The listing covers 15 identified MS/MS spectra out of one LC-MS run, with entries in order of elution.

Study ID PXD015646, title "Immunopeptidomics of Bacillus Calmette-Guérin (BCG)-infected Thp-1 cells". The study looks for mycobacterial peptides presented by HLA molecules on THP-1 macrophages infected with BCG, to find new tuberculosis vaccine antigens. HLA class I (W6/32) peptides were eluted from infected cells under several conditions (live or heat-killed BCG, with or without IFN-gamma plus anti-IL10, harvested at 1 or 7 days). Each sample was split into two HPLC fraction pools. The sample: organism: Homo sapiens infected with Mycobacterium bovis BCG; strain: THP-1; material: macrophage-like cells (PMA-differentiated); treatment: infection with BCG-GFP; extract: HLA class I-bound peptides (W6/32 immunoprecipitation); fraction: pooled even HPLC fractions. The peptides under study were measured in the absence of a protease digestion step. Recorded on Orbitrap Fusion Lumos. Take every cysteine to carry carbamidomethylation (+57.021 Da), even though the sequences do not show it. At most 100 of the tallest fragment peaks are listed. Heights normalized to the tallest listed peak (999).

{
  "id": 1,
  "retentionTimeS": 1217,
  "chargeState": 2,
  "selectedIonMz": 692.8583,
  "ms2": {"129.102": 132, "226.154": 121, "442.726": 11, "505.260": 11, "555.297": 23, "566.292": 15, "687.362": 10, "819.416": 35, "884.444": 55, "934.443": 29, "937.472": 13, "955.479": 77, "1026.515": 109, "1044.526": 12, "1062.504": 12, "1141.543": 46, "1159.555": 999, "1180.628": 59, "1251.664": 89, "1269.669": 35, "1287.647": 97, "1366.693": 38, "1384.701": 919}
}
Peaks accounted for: 505.260 y5, 819.416 y8, 934.443 y9, 1062.504 y10, 1159.555 y11, 1287.647 y12, 226.154 b2, 566.292 b5, 555.297 b10++, 1180.628 b11, 1251.664 b12, 1141.543 y11-H2O, 1384.701 parent
Ranked matches:
1. PKPQDGKETKAAD (confidence 99%)

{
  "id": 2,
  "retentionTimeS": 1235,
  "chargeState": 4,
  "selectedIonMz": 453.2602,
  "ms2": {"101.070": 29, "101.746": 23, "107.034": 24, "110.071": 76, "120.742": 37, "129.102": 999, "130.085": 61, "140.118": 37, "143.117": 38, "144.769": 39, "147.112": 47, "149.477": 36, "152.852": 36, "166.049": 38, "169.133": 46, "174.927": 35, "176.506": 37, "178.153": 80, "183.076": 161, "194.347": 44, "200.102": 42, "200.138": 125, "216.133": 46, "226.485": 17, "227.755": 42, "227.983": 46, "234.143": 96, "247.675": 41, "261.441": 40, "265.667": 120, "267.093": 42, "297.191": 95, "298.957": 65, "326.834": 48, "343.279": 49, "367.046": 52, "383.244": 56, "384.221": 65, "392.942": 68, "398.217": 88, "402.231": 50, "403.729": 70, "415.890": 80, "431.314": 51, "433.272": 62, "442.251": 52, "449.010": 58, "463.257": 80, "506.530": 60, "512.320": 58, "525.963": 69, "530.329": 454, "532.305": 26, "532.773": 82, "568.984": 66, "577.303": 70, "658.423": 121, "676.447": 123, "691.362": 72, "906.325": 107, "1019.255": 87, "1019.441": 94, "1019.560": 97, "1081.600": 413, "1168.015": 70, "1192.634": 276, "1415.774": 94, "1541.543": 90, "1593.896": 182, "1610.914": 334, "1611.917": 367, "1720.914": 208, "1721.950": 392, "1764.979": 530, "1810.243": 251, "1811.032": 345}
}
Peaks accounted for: 147.112 y1, 234.143 y2, 433.272 y4, 530.329 y5, 265.667 y5++, 658.423 y6, 1610.914 y14, 200.102 b2, 129.102 y1-H2O, 130.085 y1-NH3, 216.133 y2-H2O, 512.320 y5-H2O, 1593.896 y14-NH3, 1721.950 y15-NH3, 183.076 b2-NH3, 297.191 internal KPA, 384.221 internal PAKS, 101.070 Imm-Q, 110.071 Imm-H, 1611.917 y14 M+1
Ranked matches:
1. AQGQRKFQAHKPAKSK (confidence 90%)

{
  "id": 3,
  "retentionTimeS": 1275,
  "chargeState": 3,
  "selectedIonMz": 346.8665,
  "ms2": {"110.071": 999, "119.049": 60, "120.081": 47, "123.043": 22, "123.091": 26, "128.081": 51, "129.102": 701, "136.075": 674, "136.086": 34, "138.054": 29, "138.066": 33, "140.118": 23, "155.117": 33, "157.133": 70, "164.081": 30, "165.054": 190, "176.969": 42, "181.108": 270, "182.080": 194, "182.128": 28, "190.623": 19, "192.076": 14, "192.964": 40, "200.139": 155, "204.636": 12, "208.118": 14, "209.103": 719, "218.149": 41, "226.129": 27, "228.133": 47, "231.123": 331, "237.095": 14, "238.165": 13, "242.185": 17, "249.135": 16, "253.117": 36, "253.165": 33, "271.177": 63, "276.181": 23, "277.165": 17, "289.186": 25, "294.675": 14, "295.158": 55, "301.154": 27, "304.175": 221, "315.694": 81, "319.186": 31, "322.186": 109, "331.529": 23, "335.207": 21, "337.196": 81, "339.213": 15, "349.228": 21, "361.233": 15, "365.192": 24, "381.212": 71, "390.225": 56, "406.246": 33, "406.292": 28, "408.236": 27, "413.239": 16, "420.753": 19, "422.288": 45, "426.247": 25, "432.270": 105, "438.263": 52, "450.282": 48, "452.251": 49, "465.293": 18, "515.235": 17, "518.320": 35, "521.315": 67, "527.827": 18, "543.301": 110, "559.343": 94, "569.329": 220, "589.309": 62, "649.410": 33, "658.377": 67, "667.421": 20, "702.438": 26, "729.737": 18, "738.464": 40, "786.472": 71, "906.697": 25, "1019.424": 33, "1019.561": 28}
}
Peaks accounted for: 182.080 y1, 253.117 y2, 381.212 y3, 452.251 y4, 589.309 y5, 295.158 y5++, 209.103 b2, 322.186 b3, 450.282 b4, 658.377 b6, 786.472 b7, 304.175 b3-H2O, 432.270 b4-H2O, 569.329 b5-H2O, 181.108 a2, 422.288 a4, 200.139 internal AK, 242.185 internal IK, 271.177 internal AKA, 337.196 internal KHA, 408.236 internal HAKA, 465.293 internal KHAK, 110.071 Imm-H, 136.075 Imm-Y
Ranked matches:
1. HAIKHAKAY (confidence 99%)

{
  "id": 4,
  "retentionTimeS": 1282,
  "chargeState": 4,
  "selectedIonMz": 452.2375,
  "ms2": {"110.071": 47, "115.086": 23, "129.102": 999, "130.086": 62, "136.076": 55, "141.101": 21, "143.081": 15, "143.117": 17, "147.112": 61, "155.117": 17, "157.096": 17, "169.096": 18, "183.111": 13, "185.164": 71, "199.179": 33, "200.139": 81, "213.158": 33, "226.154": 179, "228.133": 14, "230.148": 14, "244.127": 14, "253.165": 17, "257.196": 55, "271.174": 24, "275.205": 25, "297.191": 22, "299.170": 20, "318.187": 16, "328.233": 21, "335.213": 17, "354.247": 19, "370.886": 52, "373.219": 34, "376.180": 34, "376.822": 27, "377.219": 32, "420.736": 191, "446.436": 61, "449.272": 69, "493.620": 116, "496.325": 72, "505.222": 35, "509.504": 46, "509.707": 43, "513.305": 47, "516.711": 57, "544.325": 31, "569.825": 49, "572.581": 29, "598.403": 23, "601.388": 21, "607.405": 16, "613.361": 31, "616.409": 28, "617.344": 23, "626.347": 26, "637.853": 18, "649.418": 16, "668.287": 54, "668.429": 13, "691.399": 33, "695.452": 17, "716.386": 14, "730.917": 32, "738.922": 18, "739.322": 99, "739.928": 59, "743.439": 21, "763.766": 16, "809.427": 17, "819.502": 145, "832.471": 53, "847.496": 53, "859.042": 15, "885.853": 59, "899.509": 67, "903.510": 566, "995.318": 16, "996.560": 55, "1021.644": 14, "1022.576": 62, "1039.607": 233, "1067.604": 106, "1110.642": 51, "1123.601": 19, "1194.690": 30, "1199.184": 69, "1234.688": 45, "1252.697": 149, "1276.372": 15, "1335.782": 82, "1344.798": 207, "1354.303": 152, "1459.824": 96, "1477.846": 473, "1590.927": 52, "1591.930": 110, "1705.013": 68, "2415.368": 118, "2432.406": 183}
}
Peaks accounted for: 147.112 y1, 376.180 y3, 505.222 y4, 668.287 y5, 739.322 y6, 899.509 b7, 996.560 b8, 1067.604 b9, 569.825 b10++, 129.102 y1-H2O, 130.086 y1-NH3, 244.127 y2-H2O, 1039.607 a9, 136.076 Imm-Y
Ranked matches:
1. ERSKRKNPAAYENDK (confidence 90%)

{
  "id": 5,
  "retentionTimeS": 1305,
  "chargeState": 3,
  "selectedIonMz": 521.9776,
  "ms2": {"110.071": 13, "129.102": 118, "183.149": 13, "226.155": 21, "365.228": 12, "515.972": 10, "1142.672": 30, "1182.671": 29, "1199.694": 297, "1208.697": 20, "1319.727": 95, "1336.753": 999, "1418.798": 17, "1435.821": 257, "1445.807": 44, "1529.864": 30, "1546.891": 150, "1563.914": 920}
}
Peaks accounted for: 1142.672 y11, 1199.694 y12, 1336.753 y13, 1435.821 y14, 365.228 b3, 1182.671 y12-NH3, 1319.727 y13-NH3, 1418.798 y14-NH3, 515.972 parent-H2O+++, 1563.914 parent, 110.071 Imm-H
Ranked matches:
1. KVHGSLARAGKVRGQ (confidence 90%)

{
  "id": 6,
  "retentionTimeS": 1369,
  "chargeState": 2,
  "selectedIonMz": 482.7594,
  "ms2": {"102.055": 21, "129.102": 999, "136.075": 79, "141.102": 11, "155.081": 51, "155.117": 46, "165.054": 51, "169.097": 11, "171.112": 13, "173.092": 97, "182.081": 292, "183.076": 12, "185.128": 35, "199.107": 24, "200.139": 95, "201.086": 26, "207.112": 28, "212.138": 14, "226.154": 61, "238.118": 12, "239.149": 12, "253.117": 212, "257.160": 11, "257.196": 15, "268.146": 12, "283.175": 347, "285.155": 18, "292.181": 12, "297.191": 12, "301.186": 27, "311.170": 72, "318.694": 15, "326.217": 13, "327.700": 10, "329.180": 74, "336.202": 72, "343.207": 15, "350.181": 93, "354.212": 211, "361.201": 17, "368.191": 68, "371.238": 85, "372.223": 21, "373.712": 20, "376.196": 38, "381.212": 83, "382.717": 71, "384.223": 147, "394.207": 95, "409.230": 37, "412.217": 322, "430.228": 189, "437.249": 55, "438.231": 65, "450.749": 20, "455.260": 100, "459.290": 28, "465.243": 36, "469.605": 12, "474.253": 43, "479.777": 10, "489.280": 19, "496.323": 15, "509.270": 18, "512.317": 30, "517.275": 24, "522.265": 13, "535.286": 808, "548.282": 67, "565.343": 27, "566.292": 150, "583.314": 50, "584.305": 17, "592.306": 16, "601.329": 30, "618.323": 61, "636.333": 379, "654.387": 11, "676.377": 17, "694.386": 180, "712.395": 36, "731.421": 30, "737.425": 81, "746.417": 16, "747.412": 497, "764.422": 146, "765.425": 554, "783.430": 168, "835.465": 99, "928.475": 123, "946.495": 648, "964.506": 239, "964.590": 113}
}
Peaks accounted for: 182.081 y1, 253.117 y2, 381.212 y3, 438.231 y4, 535.286 y5, 268.146 y5++, 636.333 y6, 764.422 y7, 382.717 y7++, 835.465 y8, 201.086 b2, 329.180 b3, 430.228 b4, 584.305 b6, 712.395 b7, 783.430 b8, 618.323 y6-H2O, 746.417 y7-H2O, 373.712 y7-H2O++, 409.230 y8-H2O++, 183.076 b2-H2O, 311.170 b3-H2O, 412.217 b4-H2O, 509.270 b5-H2O, 566.292 b6-H2O, 694.386 b7-H2O, 765.425 b8-H2O, 102.055 a1, 173.092 a2, 301.186 a3, 964.506 parent, 155.081 internal PG, 171.112 internal TP-CO, 199.107 internal TP, 200.139 internal AK, 257.160 internal GKA, 283.175 internal PGK, 354.212 internal PGKA, 384.223 internal KTPG, 136.075 Imm-Y
Ranked matches:
1. EAKTPGKAY (confidence 99%)

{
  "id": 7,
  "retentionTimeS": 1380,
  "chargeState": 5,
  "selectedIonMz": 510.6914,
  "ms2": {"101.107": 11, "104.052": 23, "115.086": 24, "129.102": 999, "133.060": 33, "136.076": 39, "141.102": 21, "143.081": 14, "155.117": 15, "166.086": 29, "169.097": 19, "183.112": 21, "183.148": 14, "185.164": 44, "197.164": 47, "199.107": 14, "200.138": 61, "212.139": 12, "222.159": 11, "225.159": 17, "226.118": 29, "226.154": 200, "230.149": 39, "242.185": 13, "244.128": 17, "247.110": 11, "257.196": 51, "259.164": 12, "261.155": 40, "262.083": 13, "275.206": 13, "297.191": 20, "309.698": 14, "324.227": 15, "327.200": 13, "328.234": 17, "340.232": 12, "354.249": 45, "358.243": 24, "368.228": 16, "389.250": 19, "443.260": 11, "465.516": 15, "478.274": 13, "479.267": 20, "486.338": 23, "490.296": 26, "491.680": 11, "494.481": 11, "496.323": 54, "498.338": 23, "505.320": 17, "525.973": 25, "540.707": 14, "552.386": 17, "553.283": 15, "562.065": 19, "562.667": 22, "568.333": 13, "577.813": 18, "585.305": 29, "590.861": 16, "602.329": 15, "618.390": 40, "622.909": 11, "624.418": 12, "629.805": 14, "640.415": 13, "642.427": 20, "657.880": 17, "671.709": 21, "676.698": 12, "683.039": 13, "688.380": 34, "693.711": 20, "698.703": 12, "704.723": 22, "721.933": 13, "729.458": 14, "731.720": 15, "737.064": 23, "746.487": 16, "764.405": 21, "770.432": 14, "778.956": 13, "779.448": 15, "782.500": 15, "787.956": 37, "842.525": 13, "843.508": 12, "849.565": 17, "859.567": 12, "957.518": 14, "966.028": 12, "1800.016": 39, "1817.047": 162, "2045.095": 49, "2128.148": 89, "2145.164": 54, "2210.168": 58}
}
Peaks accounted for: 133.060 y1, 261.155 y2, 389.250 y3, 490.296 y4, 618.390 y5, 309.698 y5++, 746.487 y6, 859.567 y7, 787.956 y13++, 568.333 y14+++, 1817.047 y15, 737.064 y18+++, 242.185 b2, 602.329 b5, 244.128 y2-NH3, 729.458 y6-NH3, 778.956 y13-H2O++, 779.448 y13-NH3++, 1800.016 y15-NH3, 966.028 y16-NH3++, 2045.095 y17-NH3, 2145.164 y18-CH4SO, 225.159 b2-NH3, 324.227 b3-NH3, 585.305 b5-NH3, 101.107 a1, 340.232 internal KKT-H2O, 358.243 internal KKT, 486.338 internal KKTK, 104.052 Imm-M, 136.076 Imm-Y
Ranked matches:
1. KIVM[+15.9949]NMNKSTRAHYLKKTKKN (confidence 98%)

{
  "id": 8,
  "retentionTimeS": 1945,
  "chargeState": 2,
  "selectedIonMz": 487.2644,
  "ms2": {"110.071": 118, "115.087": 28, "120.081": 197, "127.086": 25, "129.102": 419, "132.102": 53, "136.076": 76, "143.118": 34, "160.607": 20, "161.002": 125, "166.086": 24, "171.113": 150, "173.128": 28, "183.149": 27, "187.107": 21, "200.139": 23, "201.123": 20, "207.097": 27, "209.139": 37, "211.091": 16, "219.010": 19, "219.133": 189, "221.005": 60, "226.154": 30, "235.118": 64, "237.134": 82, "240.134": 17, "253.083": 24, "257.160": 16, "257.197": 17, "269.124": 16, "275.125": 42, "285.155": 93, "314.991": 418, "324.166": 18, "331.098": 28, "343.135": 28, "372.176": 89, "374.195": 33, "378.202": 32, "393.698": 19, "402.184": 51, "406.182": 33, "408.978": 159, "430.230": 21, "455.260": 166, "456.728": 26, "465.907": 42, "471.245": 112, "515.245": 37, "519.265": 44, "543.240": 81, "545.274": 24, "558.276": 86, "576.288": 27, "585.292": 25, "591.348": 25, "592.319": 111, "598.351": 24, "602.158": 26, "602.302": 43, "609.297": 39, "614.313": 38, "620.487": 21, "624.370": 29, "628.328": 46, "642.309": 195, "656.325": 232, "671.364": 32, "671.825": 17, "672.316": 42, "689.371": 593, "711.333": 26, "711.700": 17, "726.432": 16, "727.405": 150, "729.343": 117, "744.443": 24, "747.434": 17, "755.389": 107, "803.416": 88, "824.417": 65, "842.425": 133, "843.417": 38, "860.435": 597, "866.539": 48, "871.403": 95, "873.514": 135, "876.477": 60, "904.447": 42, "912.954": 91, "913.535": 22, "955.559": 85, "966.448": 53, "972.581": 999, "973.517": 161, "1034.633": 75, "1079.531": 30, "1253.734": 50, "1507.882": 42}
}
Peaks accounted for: 132.102 y1, 219.133 y2, 455.260 y4, 592.319 y5, 689.371 y6, 803.416 y7, 860.435 y8, 171.113 b2, 285.155 b3, 519.265 b5, 656.325 b6, 755.389 b7, 378.202 b7++, 842.425 b8, 201.123 y2-H2O, 671.364 y6-H2O, 393.698 y7-NH3++, 843.417 y8-NH3, 824.417 b8-H2O, 143.118 a2, 257.160 a3, 628.328 a6, 973.517 parent, 269.124 internal GNP, 324.166 internal HVS, 372.176 internal PHH, 374.195 internal HHV, 406.182 internal GNPH, 471.245 internal PHHV, 558.276 internal PHHVS, 110.071 Imm-H
Ranked matches:
1. IGNPHHVSL (confidence 99%)

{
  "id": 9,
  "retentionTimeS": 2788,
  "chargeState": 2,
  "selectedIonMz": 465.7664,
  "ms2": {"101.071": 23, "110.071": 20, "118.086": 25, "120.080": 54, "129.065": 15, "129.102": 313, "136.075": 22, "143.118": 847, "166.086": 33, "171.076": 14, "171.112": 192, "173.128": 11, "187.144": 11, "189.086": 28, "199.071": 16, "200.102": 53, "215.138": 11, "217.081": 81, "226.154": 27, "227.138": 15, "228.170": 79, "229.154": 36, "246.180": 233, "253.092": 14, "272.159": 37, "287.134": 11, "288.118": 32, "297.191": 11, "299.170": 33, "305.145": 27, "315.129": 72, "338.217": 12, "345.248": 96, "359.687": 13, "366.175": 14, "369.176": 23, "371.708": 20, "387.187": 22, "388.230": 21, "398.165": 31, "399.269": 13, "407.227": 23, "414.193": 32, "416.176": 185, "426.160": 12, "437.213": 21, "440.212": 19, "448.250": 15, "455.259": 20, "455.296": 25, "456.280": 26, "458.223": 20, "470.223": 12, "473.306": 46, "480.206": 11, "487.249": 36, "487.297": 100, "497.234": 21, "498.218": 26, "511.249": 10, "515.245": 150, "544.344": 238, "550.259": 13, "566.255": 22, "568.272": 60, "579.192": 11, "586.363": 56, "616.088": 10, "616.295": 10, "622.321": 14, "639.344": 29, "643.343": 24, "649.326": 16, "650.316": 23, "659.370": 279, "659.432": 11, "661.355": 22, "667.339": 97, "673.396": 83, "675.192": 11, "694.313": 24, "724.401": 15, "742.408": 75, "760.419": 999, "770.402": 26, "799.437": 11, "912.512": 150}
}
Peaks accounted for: 118.086 y1, 246.180 y2, 345.248 y3, 473.306 y4, 544.344 y5, 659.370 y6, 760.419 y7, 171.112 b2, 272.159 b3, 387.187 b4, 458.223 b5, 407.227 b8++, 228.170 y2-H2O, 229.154 y2-NH3, 455.296 y4-H2O, 456.280 y4-NH3, 742.408 y7-H2O, 371.708 y7-H2O++, 369.176 b4-H2O, 440.212 b5-H2O, 568.272 b6-H2O, 667.339 b7-H2O, 143.118 a2, 187.144 internal LT-CO, 189.086 internal TD-CO, 199.071 internal TD-H2O, 200.102 internal AQ, 215.138 internal LT, 217.081 internal TD, 288.118 internal TDA, 299.170 internal AQV, 315.129 internal DAQ, 416.176 internal TDAQ, 101.071 Imm-Q
Ranked matches:
1. GLTDAQVKV (confidence 99%)

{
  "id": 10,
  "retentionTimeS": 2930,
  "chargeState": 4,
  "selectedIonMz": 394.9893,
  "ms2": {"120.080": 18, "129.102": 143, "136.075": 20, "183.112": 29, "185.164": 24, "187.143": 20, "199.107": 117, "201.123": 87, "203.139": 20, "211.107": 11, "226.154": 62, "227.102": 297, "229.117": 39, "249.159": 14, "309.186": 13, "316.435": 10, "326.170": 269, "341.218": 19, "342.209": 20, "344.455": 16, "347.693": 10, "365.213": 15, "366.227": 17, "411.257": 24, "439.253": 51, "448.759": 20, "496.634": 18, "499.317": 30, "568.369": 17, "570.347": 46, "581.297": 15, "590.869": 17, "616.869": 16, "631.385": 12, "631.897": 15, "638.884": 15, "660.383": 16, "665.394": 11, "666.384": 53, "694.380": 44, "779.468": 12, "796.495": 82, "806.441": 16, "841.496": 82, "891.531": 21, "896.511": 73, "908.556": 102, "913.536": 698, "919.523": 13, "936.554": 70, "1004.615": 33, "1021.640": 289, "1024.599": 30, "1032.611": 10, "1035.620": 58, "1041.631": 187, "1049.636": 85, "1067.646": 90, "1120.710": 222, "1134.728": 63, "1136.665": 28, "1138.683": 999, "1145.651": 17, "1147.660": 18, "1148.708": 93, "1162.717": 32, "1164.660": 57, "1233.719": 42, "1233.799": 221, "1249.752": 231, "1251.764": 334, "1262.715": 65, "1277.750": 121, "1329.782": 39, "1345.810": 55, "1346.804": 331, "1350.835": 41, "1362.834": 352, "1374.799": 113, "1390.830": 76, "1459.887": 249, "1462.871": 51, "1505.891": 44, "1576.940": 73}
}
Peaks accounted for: 203.139 y2, 660.383 y6, 913.536 y8, 1041.631 y9, 1138.683 y10, 1251.764 y11, 1350.835 y12, 227.102 b2, 326.170 b3, 439.253 b4, 1374.799 b12, 496.634 b13+++, 896.511 y8-NH3, 448.759 y8-NH3++, 1024.599 y9-NH3, 199.107 a2, 411.257 a4, 1346.804 a12, 201.123 internal EV-CO, 211.107 internal EV-H2O, 226.154 internal PK, 229.117 internal EV
Ranked matches:
1. PEVLPKPRMRGLLA (confidence 99%)

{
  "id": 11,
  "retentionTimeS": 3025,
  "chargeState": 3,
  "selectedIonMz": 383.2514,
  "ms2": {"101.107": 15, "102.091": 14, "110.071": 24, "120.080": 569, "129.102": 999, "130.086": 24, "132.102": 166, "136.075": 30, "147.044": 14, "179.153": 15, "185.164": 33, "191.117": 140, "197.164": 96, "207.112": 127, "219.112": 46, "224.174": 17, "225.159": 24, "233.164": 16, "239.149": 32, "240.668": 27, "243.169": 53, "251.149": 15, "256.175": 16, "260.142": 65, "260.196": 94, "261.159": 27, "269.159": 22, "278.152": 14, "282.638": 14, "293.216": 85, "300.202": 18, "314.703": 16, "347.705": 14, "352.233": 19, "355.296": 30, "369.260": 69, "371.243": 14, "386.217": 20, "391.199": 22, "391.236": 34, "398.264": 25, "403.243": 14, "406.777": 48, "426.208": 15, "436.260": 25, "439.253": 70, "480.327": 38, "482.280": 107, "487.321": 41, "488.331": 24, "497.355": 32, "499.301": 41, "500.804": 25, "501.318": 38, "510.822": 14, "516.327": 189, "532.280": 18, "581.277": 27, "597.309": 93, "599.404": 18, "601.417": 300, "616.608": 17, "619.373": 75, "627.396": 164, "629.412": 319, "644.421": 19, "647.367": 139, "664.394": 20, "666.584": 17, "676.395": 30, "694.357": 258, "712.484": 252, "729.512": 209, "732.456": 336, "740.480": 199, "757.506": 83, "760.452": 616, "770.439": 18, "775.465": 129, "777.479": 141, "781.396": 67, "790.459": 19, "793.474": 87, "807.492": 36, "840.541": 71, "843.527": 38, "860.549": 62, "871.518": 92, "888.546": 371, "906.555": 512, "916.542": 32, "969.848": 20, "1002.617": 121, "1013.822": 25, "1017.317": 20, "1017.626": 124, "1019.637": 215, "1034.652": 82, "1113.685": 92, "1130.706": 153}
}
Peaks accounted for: 132.102 y1, 260.196 y2, 391.236 y3, 807.492 y6, 906.555 y7, 1019.637 y8, 497.355 b4, 644.421 b5, 757.506 b6, 888.546 b7, 243.169 y2-NH3, 790.459 y6-NH3, 1002.617 y8-NH3, 224.174 b2-H2O, 225.159 b2-NH3, 480.327 b4-NH3, 240.668 b4-NH3++, 627.396 b5-NH3, 740.480 b6-NH3, 871.518 b7-NH3, 436.260 b7-NH3++, 101.107 a1, 729.512 a6, 860.549 a7, 369.260 internal LVR, 403.243 internal VRF, 516.327 internal LVRF, 120.080 Imm-F
Ranked matches:
1. KLVRFLMKL (confidence 99%)

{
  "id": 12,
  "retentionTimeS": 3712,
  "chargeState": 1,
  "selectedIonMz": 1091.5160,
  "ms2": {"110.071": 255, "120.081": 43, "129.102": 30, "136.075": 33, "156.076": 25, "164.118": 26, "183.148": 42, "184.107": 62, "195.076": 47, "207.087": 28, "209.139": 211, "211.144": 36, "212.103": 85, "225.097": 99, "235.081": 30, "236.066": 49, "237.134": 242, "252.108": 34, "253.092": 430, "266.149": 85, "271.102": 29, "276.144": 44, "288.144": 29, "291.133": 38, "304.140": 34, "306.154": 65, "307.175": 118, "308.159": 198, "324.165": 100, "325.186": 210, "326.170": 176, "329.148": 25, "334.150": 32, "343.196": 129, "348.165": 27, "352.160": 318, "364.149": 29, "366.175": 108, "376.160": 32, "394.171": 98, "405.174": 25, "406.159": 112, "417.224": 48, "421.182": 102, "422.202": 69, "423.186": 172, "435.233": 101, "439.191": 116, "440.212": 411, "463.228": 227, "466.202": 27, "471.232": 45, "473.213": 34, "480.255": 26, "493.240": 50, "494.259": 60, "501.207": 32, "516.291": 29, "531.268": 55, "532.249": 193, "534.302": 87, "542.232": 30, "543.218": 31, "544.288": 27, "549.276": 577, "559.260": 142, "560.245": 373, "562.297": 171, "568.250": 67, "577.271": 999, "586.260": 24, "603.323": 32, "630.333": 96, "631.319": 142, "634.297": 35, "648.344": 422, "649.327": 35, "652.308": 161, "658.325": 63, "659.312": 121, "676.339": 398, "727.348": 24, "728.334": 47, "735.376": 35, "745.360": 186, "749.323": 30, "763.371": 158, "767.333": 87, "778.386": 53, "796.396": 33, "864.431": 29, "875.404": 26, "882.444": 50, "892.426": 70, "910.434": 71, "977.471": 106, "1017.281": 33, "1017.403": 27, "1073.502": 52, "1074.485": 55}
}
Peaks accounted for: 329.148 y2, 652.308 y5, 767.333 y6, 977.471 y8, 212.103 b2, 325.186 b3, 440.212 b4, 577.271 b5, 676.339 b6, 763.371 b7, 910.434 b8, 634.297 y5-H2O, 749.323 y6-H2O, 422.202 b4-H2O, 423.186 b4-NH3, 559.260 b5-H2O, 560.245 b5-NH3, 658.325 b6-H2O, 659.312 b6-NH3, 745.360 b7-H2O, 892.426 b8-H2O, 184.107 a2, 549.276 a5, 648.344 a6, 735.376 a7, 882.444 a8, 1073.502 parent-H2O, 1074.485 parent-NH3, 183.148 internal PI-CO, 209.139 internal HV-CO, 211.144 internal PI, 225.097 internal DH-CO, 237.134 internal HV, 253.092 internal DH, 306.154 internal HVS-H2O, 324.165 internal HVS, 326.170 internal PID, 352.160 internal DHV, 366.175 internal IDH, 439.191 internal DHVS, 463.228 internal PIDH, 471.232 internal HVSF, 562.297 internal PIDHV, 649.327 internal PIDHVS, 110.071 Imm-H, 120.081 Imm-F, 136.075 Imm-Y
Ranked matches:
1. NPIDHVSFY (confidence 99%)

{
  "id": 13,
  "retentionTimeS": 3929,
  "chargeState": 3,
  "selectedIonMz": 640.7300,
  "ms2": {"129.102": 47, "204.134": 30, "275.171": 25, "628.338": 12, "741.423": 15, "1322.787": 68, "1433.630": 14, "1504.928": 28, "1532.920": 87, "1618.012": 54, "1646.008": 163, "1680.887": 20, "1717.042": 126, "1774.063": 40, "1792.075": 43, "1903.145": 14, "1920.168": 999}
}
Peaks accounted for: 204.134 y2, 275.171 y3, 628.338 b6, 741.423 b7, 1322.787 b12, 1532.920 b14, 1646.008 b15, 1717.042 b16, 1774.063 b17, 129.102 y1-H2O, 1504.928 a14, 1618.012 a15, 1920.168 parent
Ranked matches:
1. LRGDSVIVVLRNPLIAGK (confidence 90%)

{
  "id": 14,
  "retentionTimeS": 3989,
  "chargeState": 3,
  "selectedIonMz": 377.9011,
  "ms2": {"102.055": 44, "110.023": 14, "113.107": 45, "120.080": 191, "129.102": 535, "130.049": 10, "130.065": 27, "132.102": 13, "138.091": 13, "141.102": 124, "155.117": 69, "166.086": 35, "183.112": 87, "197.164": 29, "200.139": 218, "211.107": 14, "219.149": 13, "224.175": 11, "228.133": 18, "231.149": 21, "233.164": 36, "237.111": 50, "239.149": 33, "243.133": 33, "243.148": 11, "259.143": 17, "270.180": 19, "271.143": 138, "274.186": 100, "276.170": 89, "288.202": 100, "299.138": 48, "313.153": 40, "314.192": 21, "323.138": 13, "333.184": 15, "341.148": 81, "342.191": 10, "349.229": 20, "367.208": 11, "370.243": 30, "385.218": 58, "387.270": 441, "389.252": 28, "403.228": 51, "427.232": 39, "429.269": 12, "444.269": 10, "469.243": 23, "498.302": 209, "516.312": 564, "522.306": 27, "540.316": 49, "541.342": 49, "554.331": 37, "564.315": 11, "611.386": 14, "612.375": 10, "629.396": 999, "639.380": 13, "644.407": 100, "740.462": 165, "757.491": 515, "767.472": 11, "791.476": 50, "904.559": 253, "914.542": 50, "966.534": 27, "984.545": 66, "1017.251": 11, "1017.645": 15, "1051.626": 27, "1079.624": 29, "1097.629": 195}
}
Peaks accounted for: 132.102 y1, 288.202 y2, 387.270 y3, 516.312 y4, 629.396 y5, 757.491 y6, 904.559 y7, 1017.645 y8, 228.133 b2, 370.243 y3-NH3, 498.302 y4-H2O, 611.386 y5-H2O, 612.375 y5-NH3, 740.462 y6-NH3, 444.269 y7-NH3++, 211.107 b2-NH3, 243.148 b4-H2O++, 200.139 a2, 243.133 internal LE, 276.170 internal FK, 367.208 internal EVR-H2O, 385.218 internal EVR, 389.252 internal LFK, 102.055 Imm-E, 120.080 Imm-F
Ranked matches:
1. NLFKLEVRL (confidence 99%)

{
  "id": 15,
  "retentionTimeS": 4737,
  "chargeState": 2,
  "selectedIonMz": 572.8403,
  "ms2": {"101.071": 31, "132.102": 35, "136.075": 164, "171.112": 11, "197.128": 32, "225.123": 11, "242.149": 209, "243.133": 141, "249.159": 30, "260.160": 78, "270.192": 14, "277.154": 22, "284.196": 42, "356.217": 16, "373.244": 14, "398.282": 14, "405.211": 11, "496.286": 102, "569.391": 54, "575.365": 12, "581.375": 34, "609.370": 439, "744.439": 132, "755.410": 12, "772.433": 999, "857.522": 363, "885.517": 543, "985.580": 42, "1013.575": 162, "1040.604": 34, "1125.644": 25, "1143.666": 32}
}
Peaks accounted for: 132.102 y1, 260.160 y2, 373.244 y3, 270.192 b2, 496.286 b4, 609.370 b5, 772.433 b6, 885.517 b7, 1013.575 b8, 242.149 y2-H2O, 243.133 y2-NH3, 356.217 y3-NH3, 755.410 b6-NH3, 581.375 a5, 744.439 a6, 857.522 a7, 985.580 a8, 249.159 internal IY-CO, 277.154 internal IY, 405.211 internal YIQ, 101.071 Imm-Q, 136.075 Imm-Y
Ranked matches:
1. RLPEIYIQL (confidence 99%)